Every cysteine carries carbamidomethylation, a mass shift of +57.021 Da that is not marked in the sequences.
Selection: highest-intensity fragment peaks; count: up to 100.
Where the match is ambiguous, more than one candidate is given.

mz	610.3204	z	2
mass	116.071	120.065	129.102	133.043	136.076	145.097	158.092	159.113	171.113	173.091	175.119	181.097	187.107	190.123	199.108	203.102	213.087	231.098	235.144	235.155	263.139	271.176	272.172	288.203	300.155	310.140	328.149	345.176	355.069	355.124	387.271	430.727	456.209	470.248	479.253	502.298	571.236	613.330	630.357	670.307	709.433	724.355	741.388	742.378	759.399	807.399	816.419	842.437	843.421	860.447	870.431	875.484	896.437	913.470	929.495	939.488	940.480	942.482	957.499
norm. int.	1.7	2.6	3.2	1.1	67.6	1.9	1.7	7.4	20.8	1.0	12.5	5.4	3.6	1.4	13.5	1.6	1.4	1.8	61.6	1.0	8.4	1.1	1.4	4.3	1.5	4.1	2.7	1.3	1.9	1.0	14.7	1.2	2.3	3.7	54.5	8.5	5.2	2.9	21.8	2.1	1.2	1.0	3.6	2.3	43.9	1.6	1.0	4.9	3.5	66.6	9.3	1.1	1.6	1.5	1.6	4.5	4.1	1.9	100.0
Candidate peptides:
#1 YVPTEQDVLR	99%
Modifications: none
Molecular formula: C54H86N14O18
Calculated mass: 1218.6245 Da
Precursor error: +1.5 ppm
Cleavages seen: 8 of 9
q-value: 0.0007
Precursor neutral mass: 1218.626 Da
Termini: one end was not made by the enzyme
Residues whose order the peaks leave open: Y1-V2
Peaks accounted for: [(957.499, "y8"), (136.076, "imm Y"), (860.447, "y7"), (235.144, "a2"), (479.253, "y8(2+)"), (759.399, "y6"), (630.357, "y5"), (171.113, "int. PT-CO"), (387.271, "y3"), (199.108, "int. PT"), (175.119, "y1"), (502.298, "y4"), (263.139, "b2"), (181.097, "int. PT-H2O"), (571.236, "int. PTEQD"), (842.437, "y7-H2O"), (939.488, "y8-H2O"), (288.203, "y2"), (940.480, "y8-NH3"), (310.140, "int. PTE-H2O"), (470.248, "y8-H2O(2+)"), (741.388, "y6-H2O"), (843.421, "y7-NH3"), (613.330, "y5-NH3"), (328.149, "int. PTE"), (742.378, "y6-NH3"), (456.209, "int. PTEQ"), (670.307, "int. PTEQDV"), (231.098, "int. TE"), (158.092, "y1-NH3"), (203.102, "int. TE-CO"), (213.087, "int. TE-H2O"), (430.727, "y7(2+)"), (271.176, "y2-NH3")]

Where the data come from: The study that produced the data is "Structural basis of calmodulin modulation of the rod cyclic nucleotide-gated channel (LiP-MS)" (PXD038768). Sample species: Bos taurus. Sample conditions: material: rod outer segment membranes. Proteolytic enzyme: trypsin. Recorded with HCD fragmentation (instrument: Orbitrap Exploris 480).